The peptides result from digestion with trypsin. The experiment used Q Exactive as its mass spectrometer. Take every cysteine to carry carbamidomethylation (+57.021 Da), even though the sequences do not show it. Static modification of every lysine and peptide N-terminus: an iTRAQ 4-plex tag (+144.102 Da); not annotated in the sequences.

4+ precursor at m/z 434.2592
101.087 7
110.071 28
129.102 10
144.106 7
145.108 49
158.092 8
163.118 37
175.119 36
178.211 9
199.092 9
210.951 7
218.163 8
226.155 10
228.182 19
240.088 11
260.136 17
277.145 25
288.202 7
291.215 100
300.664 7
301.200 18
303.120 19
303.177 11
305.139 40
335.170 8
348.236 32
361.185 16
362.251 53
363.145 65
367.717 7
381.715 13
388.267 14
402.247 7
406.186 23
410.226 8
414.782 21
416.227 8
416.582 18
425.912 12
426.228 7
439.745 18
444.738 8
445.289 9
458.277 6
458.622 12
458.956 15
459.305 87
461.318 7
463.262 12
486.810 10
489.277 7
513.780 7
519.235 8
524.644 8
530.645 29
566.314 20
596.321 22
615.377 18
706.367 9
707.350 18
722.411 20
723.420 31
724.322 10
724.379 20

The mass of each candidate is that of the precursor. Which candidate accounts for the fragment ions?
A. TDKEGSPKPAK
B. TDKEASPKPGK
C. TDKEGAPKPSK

A fits best.

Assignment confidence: firm, 98%
Labelled peaks: 145.108 intact tag, 218.163 a1, 291.215 y1, 361.185 b2, 362.251 y2, 381.715 b4++, 410.226 b5++, 414.782 y5++, 425.912 b8+++, 444.738 b6-H2O++, 458.622 y9+++, 458.956 y9+++ isotope, 459.305 y3, 486.810 y7++, 615.377 b3-H2O, 722.411 b10++